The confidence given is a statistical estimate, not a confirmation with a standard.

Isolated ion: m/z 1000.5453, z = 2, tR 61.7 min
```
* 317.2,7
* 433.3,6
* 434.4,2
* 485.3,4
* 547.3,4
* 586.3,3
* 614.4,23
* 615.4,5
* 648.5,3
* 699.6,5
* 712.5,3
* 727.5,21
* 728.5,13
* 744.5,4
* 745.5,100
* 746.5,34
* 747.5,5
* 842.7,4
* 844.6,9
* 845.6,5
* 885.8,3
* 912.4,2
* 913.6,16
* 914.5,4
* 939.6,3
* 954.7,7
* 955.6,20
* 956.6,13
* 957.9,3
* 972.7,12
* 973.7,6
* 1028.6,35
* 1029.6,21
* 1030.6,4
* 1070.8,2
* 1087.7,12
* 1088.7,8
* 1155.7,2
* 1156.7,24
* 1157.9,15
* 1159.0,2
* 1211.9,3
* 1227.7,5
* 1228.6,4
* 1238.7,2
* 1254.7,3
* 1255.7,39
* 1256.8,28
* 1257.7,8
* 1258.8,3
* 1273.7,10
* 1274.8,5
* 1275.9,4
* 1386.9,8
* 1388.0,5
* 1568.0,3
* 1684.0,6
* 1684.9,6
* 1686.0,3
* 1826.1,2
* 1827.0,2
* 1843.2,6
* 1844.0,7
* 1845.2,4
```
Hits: {"[+229.1629]-SPAELWDQVPTNGK[+229.1629]": "99%"}
PTMs: a TMT 6/10/11-plex tag on the N-terminus and a TMT 6/10/11-plex tag on K14 | Calculated mass: 1999.0780 Da | Explained intensity: 78% | Bond coverage: 11 of 13 | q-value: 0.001 | Source protein: Plastid light harvesting protein (PECAL_2P08930, A0A8J2WUK1) | Species: Pelagomonas calceolata | Measured neutral mass: 1999.076 Da | Order not shown by the fragments: P2-A3, G13-K14
Fragment ions: 433.3 (y_2 +GK[+229.1629]) | 547.3 (y_3 +N) | 648.5 (y_4 +T) | 745.5 (y_5 +P) | 844.6 (y_6 +V) | 972.7 (y_7 +Q) | 1087.7 (y_8 +D) | 1273.7 (y_9 +W) | 1386.9 (y_10 +L) | 1684.0 (y_13 +PAE) | 842.7 (y_13 2+) | 317.2 (b_1 +[+229.1629]-S) | 485.3 (b_3 +PA) | 614.4 (b_4 +E) | 727.5 (b_5 +L) | 913.6 (b_6 +W) | 1028.6 (b_7 +D) | 1156.7 (b_8 +Q) | 1255.7 (b_9 +V) | 954.7 (y_7-H2O) | 955.6 (y_7-NH3) | 1238.7 (b_9-NH3) | 586.3 (a_4) | 699.6 (a_5) | 1227.7 (a_9) | 434.4 (y_2 M+1) | 615.4 (b_4 M+1) | 746.5 (y_5 M+1) | 845.6 (y_6 M+1) | 914.5 (b_6 M+1) | 956.6 (y_7-NH3 M+1) | 973.7 (y_7 M+1) | 1029.6 (b_7 M+1) | 1088.7 (y_8 M+1) | 1274.8 (y_9 M+1) | 1388.0 (y_10 M+1) | 1684.9 (y_13 M+1)

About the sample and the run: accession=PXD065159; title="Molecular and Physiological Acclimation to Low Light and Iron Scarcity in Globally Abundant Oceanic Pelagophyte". Sample organism: Pelagomonas calceolata. The study examines how the marine pelagophyte Pelagomonas calceolata acclimates to combined iron and light limitation. Cultures grown at high or low light and iron replete, deplete, or iron-resupplied were sampled at day and night for TMT-labelled proteomics, pooled into five TMT 10-plex sets with internal reference channels and fractionated by high-pH chromatography. Cell pellets lysed, proteins reduced, alkylated, trypsin digested, C18 desalted, TMT10plex labelled with pooled reference channels, five sets fractionated by high-pH C18 and analysed on an LTQ Orbitrap Velos. The sample: strain: CCMP1756; material: cells; medium: Aquil synthetic seawater; mixed conditions: iron replete, deplete and resupply at high and low light, day and night, plus pooled reference; fraction: 10. Peptides were generated by digestion with trypsin. Note that the data were acquired on LTQ Orbitrap Velos with CID fragmentation. Fragment masses are of low resolution, good to about 0.5 m/z.